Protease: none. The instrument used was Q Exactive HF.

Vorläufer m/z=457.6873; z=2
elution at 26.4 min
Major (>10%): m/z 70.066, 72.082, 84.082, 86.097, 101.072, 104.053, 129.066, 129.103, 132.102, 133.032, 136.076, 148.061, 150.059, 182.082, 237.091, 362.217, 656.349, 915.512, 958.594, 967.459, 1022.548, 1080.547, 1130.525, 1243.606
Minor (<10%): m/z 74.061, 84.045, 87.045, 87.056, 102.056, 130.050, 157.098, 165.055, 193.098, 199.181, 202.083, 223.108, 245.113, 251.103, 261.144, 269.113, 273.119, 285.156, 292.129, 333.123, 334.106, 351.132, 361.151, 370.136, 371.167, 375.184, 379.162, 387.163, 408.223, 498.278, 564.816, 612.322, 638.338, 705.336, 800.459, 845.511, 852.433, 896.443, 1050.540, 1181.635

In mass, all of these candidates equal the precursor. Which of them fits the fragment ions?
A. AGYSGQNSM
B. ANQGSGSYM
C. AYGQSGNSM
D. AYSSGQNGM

Answer A: AGYSGQNSM. Matched b and y ions stand at 6 for A, 2 for B, 4 for C and 1 for D.

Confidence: 99%
Peak assignments: [(84.045, "immonium Q-NH3"), (87.056, "immonium N"), (101.072, "a2"), (104.053, "immonium M"), (129.066, "b2"), (136.076, "immonium Y"), (150.059, "y1"), (237.091, "y2"), (273.119, "int. SGQ"), (292.129, "b3"), (333.123, "y3-H2O"), (334.106, "y3-NH3"), (351.132, "y3"), (361.151, "b4-H2O"), (379.162, "b4"), (387.163, "int. SGQN")]